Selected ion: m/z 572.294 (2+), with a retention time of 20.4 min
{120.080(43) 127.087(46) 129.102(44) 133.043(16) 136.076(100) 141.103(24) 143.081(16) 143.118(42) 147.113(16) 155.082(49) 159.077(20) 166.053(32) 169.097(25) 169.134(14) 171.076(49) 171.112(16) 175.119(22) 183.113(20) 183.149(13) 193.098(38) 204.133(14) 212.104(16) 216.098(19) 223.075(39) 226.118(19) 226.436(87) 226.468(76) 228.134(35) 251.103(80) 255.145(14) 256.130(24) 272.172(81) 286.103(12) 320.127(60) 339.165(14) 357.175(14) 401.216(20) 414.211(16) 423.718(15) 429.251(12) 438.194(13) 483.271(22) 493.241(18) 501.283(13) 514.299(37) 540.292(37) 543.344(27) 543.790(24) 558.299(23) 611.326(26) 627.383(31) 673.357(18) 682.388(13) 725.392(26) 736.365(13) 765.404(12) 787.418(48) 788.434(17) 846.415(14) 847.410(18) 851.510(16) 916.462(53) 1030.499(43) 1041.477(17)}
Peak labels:
- 175.119: y(1) +R
- 272.172: y(2) +P
- 401.216: y(3) +E
- 514.299: y(4) +L
- 627.383: y(5) +L
- 787.418: y(6) +C[+57.0215]
- 916.462: y(7) +E
- 1030.499: y(8) +N
- 228.134: b(2) +IN
- 357.175: b(3) +E
- 255.145: y(2)-NH3
- 339.165: b(3)-H2O
- 133.043: imm(C(cam))
Peptide call: INEC[+57.0215]LLEPR, almost certain
Mods: carbamidomethylation on C4
Matched intensity: 23%
Bond coverage: 8 of 8
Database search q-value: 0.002
Organism: Homo sapiens
Neutral mass: 1142.573 Da
Peptide ends: one end was not made by the enzyme

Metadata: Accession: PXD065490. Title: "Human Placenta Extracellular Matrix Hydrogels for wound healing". The origin of the sample is Homo sapiens. The study develops injectable hydrogels from decellularized human placental extracellular matrix, with and without tannic acid crosslinking, for wound healing. Proteomics was used to characterise the protein content of the decellularized placental matrix; the runs form no compared groups. Experimental condition: material: decellularized placental extracellular matrix. Protein cleavage by trypsin. The mass spectrometer used for acquisition was Orbitrap Exploris 480.